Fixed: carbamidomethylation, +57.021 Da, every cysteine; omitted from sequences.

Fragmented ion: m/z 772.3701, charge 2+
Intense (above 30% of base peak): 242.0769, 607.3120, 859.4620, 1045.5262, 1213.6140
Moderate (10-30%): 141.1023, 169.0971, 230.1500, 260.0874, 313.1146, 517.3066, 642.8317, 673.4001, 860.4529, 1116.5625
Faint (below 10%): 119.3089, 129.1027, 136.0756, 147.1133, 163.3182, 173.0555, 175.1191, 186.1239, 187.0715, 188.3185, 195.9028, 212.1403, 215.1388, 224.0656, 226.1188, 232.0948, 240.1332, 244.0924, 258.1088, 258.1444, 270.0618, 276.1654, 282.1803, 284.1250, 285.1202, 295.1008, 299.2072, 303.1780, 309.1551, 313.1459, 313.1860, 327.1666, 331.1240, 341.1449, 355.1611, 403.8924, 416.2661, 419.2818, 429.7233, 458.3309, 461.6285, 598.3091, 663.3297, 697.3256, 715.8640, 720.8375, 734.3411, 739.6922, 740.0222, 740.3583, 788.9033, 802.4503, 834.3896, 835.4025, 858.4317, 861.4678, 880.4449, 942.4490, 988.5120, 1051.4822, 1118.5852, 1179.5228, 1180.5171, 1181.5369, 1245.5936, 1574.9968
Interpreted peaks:
141.1023	internal AP-CO
169.0971	internal AP
173.0555	b2
175.1191	y1
187.0715	internal GE
215.1388	internal TL
226.1188	internal PAG
232.0948	a3
240.1332	internal APA
242.0769	b3-H2O
244.0924	internal GEG
258.1088	internal AGE
258.1444	internal GVT
260.0874	b3
303.1780	y2
313.1146	b4-H2O
327.1666	internal SAPA
331.1240	b4
355.1611	internal PAGE
416.2661	y3
517.3066	y4
598.3091	y12-H2O++
607.3120	y12++
642.8317	y13++
673.4001	y6
802.4503	y7
859.4620	y8
988.5120	y9
1045.5262	y10
1116.5625	y11
1213.6140	y12
Top hit: DGSAPAGEGEGVTLQR - 99%
Modified residues: none
Chemical formula: C62H102N20O26
Monoisotopic mass: 1542.7274 Da
Intensity explained: 72%
Protein: Large neutral amino acids transporter small subunit 1 (SLC7A5, Q01650)
Protein's organism: Homo sapiens
Observed mass: 1542.726 Da
Order taken from the database: D1-G2, G11-V12

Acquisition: Organism(s): Homo sapiens. Recorded for this sample: run type: fraction series; strain: Hep3B; material: cells; health: hepatocellular carcinoma; method: Q Exactive, data-dependent LC-MS/MS; fraction: fraction 15. Precursors were fragmented using HCD.